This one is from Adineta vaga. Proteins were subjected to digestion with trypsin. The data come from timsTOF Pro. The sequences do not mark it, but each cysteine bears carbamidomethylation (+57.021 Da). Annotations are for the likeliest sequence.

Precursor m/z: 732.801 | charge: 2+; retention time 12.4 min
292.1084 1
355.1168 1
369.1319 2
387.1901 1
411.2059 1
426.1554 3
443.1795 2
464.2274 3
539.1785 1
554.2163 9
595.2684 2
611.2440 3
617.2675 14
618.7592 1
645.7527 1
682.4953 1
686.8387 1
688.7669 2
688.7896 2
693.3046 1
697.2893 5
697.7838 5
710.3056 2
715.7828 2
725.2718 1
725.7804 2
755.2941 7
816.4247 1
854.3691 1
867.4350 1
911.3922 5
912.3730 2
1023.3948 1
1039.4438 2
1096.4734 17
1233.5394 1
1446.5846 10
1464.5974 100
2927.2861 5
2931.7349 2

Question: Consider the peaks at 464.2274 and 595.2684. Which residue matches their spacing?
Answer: The separation is 131.0410, consistent with methionine (M) at residue mass 131.0405.

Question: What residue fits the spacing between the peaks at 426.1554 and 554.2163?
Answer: The distance between the peaks is 128.0609, which fits the residue mass of glutamine (Q), 128.0586.

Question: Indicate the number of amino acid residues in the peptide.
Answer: Length: 13 residues.

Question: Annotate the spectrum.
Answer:
mz,ion
355.1168,int. CHG
369.1319,b3
426.1554,b4
464.2274,y4
554.2163,b5
595.2684,y5
611.2440,b6
617.2675,y11 2+
645.7527,b12 2+
688.7669,y12-NH3 2+
697.2893,y12 2+
710.3056,b7
755.2941,y6
854.3691,y7
911.3922,y8
1039.4438,y9
1096.4734,y10
1233.5394,y11
1464.5974,prec

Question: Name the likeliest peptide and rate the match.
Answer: ACHGQGVCMGMTR
How sure: very strong